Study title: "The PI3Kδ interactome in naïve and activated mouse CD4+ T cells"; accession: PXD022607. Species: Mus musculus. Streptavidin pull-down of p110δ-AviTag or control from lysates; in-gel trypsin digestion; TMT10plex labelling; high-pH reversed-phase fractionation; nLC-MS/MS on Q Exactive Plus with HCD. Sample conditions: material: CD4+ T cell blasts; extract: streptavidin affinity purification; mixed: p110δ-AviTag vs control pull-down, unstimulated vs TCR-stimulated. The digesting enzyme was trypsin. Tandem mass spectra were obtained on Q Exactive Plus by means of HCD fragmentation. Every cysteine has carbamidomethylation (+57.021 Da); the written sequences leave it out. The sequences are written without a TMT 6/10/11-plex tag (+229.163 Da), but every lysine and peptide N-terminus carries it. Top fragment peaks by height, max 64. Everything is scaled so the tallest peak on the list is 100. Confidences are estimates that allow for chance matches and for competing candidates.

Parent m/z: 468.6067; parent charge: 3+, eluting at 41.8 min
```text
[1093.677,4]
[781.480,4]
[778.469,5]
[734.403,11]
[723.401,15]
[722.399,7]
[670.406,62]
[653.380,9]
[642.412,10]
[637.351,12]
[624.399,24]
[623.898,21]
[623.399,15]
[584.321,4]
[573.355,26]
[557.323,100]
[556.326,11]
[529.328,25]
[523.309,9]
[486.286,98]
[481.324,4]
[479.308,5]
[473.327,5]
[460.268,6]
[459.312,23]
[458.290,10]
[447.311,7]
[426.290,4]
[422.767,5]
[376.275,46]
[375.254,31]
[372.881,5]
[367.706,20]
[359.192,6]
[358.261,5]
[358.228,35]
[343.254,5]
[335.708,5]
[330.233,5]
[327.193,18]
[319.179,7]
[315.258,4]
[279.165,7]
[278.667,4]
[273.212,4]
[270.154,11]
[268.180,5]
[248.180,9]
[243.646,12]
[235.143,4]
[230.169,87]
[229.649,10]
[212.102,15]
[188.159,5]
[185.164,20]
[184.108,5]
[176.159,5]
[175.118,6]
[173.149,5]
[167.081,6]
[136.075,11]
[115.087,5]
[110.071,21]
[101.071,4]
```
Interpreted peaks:
376.275 → y1 +K
523.309 → y2 +M(ox)
637.351 → y3 +N
319.179 → y3++
734.403 → y4 +P
367.706 → y4++
358.228 → b1 +Q
486.286 → b2 +Q
557.323 → b3 +A
670.406 → b4 +L
358.261 → y1-H2O
459.312 → y2-CH4SO
573.355 → y3-CH4SO
335.708 → y4-CH4SO++
359.192 → y4-NH3++
653.380 → b4-NH3
330.233 → a1
458.290 → a2
529.328 → a3
642.412 → a4
184.108 → int PN-CO
212.102 → int PN
101.071 → Q immonium
230.169 → cleaved tag
First choice: QQALPNM(ox)K (99%)
PTMs: oxidation on M7
Formula: C55[13C]8H108N14[15N]2O17S
Theoretical neutral mass: 1402.8008 Da
Share of listed intensity explained: 64%
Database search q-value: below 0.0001
Precursor neutral mass: 1402.798 Da
Residues the ladder does not order: none